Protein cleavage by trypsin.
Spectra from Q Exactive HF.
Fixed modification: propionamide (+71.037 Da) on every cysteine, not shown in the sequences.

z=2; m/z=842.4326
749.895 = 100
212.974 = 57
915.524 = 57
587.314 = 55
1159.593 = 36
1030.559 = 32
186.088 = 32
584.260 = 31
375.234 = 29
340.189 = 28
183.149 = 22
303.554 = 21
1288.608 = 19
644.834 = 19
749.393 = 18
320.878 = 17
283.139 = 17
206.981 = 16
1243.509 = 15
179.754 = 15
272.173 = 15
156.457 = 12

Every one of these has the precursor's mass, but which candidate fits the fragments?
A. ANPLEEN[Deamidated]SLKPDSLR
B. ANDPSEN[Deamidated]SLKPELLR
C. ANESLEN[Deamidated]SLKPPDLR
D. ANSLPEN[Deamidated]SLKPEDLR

A fits best. The b and y ion matches total 8 for A, 2 for B, 2 for C and 2 for D.

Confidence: almost certain, 99%
Peak identities: y3 (375.234), y5 (587.314), y8 (915.524), y9 (1030.559), y10 (1159.593), y13^2 (749.895), b2 (186.088), b3 (283.139)